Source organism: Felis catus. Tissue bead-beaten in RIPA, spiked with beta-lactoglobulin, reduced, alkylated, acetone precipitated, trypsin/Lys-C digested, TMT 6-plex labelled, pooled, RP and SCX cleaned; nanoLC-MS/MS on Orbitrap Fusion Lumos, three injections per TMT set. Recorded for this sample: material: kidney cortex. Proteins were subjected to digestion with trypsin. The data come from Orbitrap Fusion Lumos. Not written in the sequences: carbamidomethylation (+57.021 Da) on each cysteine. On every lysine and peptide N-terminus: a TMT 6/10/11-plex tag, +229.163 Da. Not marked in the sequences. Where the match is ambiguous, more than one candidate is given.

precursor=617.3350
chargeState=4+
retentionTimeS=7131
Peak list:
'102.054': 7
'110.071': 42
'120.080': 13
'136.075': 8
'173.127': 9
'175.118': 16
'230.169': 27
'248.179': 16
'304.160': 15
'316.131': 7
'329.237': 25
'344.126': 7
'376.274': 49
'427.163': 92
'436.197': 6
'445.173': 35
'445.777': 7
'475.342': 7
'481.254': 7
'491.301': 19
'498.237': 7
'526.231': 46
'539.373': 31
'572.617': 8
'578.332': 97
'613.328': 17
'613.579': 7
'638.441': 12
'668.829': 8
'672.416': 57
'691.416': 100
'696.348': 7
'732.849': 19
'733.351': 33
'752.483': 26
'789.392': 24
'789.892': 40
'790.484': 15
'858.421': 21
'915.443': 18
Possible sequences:
  VPIVNHLEFLRDEELEER: 90%
Chemical formula: C107[13C]4H177N28[15N]O34
Error: -0.3 ppm
Share of listed intensity explained: 32%
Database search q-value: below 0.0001
Protein: HECT-type E3 ubiquitin transferase (HUWE1, A0ABI7WBH8)
Organism: Felis catus
Fragment annotation:
y1+	175.118
y2+	304.160
y11++	732.849
y12++	789.392
b1+	329.237
b3+	539.373
b4+	638.441
b5+	752.483
immonium E	102.054
immonium H	110.071
immonium F	120.080
cleaved tag	230.169
y11++ 13C	733.351
y12++ 13C	789.892